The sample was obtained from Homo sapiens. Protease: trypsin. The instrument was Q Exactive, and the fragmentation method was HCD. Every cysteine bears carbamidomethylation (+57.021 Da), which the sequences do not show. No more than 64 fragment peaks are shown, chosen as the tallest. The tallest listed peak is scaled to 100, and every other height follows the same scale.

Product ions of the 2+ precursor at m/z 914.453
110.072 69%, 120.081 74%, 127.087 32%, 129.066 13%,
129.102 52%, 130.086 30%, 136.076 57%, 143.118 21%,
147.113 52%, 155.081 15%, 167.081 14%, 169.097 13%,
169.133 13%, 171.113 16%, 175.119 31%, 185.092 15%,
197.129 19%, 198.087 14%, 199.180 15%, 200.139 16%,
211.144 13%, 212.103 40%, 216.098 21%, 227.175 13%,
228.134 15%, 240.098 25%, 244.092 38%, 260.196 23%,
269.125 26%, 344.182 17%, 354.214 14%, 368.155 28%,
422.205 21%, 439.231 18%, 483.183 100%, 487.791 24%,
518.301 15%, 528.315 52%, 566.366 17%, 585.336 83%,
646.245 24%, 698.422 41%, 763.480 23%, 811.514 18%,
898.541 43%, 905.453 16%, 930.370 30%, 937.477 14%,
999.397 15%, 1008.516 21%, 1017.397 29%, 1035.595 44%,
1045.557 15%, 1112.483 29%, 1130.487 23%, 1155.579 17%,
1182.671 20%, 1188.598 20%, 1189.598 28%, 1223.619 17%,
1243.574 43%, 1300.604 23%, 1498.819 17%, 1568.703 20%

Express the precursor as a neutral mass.
M = (m/z − 1.00728) × 2 = 1826.891 Da.

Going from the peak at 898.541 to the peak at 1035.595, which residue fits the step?
The gap comes to 137.054. The residue that fits is histidine (H), residue mass 137.059.

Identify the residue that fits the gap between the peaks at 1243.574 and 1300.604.
Difference 57.030, in line with glycine (G) (residue mass 57.021).

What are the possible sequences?
(pyro)-QQQDYFHSILGPGNIK 99%

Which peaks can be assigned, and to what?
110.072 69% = immonium H, 120.081 74% = immonium F, 127.087 32% = int(GP-CO), 129.066 13% = ?,
129.102 52% = y1-H2O, 130.086 30% = y1-NH3, 136.076 57% = immonium Y, 143.118 21% = int(LG-CO),
147.113 52% = y1, 155.081 15% = int(GP), 167.081 14% = ?, 169.097 13% = ?,
169.133 13% = ?, 171.113 16% = int(LG), 175.119 31% = ?, 185.092 15% = ?,
197.129 19% = ?, 198.087 14% = ?, 199.180 15% = int(IL-CO), 200.139 16% = int(NI-CO),
211.144 13% = ?, 212.103 40% = a2, 216.098 21% = int(QD-CO), 227.175 13% = int(IL),
228.134 15% = int(NI), 240.098 25% = b2, 244.092 38% = int(QD), 260.196 23% = y2,
269.125 26% = int(PGN), 344.182 17% = ?, 354.214 14% = ?, 368.155 28% = b3,
422.205 21% = ?, 439.231 18% = ?, 483.183 100% = b4, 487.791 24% = ?,
518.301 15% = y10 2+, 528.315 52% = y5, 566.366 17% = ?, 585.336 83% = y6,
646.245 24% = b5, 698.422 41% = y7, 763.480 23% = ?, 811.514 18% = y8,
898.541 43% = y9, 905.453 16% = precursor-H2O 2+, 930.370 30% = b7, 937.477 14% = ?,
999.397 15% = b8-H2O, 1008.516 21% = ?, 1017.397 29% = b8, 1035.595 44% = y10,
1045.557 15% = ?, 1112.483 29% = b9-H2O, 1130.487 23% = b9, 1155.579 17% = ?,
1182.671 20% = y11, 1188.598 20% = ?, 1189.598 28% = ?, 1223.619 17% = ?,
1243.574 43% = b10, 1300.604 23% = b11, 1498.819 17% = ?, 1568.703 20% = b14

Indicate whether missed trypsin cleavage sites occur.
No missed cleavages.

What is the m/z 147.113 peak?
Peak at m/z 147.113, assigned y1: the last residue (K), charge 1+.